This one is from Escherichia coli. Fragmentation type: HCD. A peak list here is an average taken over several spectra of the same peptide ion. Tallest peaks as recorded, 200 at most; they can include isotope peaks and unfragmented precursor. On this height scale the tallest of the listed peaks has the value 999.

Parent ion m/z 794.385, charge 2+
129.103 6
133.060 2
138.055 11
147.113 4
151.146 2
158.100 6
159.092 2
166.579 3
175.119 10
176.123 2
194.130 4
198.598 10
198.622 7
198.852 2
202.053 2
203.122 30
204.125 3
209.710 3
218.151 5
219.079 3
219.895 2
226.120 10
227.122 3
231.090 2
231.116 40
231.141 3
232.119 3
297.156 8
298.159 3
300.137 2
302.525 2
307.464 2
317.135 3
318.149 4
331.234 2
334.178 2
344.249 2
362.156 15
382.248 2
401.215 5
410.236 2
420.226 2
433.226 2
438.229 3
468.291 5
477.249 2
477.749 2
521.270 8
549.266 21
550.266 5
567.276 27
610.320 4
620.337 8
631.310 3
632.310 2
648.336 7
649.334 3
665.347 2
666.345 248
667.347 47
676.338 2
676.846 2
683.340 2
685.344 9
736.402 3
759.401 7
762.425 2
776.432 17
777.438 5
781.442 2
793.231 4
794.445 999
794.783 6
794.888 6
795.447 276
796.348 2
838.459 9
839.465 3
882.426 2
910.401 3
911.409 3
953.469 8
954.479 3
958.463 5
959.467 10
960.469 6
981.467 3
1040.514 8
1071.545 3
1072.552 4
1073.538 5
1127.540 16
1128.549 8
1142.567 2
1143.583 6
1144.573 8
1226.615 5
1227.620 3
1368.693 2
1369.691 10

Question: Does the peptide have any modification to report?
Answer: Yes, this peptide has deamidation on N7.

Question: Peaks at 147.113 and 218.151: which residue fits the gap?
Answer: A gap of 71.038 fits alanine (A), residue mass 71.037.

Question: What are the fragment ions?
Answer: 147.113 [y1] | 218.151 [y2] | 331.234 [y3] | 468.291 [y4] | 781.442 [y7] | 838.459 [y8] | 953.469 [y9] | 477.249 [y9^2] | 1040.514 [y10] | 1127.540 [y11] | 1226.615 [y12] | 231.116 [b2] | 362.156 [b3] | 129.103 [y1-H2O] | 203.122 [a2] | 300.137 [internal MVS-H2O] | 318.149 [internal MVS] | 204.125 [a2 13C] | 232.119 [b2 13C] | 477.749 [y9^2 13C] | 839.465 [y8 13C] | 954.479 [y9 13C] | 1128.549 [y11 13C] | 1227.620 [y12 13C]

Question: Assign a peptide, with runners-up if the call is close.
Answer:
1. MVMVSSN(deam)GGQQHIAK, 99%

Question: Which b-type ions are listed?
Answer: b2 and b3.

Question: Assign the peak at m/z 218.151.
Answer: m/z 218.151 corresponds to y2, i.e. the last 2 residues (AK), charge 1+.

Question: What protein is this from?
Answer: Tol-Pal system protein TolB (tolB, P0A855), residues 346 to 360.